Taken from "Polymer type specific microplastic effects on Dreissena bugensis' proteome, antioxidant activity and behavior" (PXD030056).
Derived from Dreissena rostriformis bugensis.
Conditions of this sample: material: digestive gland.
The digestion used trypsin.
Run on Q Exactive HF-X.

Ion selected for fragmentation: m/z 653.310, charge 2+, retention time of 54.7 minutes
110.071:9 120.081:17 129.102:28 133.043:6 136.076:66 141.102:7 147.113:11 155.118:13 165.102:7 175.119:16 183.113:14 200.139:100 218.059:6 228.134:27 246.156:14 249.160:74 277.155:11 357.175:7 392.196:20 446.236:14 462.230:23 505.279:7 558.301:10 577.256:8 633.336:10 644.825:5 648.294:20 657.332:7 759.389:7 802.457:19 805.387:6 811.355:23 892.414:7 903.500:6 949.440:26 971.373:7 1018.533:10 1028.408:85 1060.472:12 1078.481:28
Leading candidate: NIEGSGDQINMK
Certainty: 0.99
Mods: none
Cleavages seen: 8 of 11
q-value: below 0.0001
Protein match: dynamin GTPase (DPMN_149681, A0A9D4J4X5)
Protein positions: 289-300
Precursor neutral mass: 1304.605 Da
Peak identities: 147.113 y1 | 392.196 y3 | 505.279 y4 | 633.336 y5 | 805.387 y7 | 892.414 y8 | 949.440 y9 | 1078.481 y10 | 228.134 b2 | 357.175 b3 | 129.102 y1-H2O | 1060.472 y10-H2O | 200.139 a2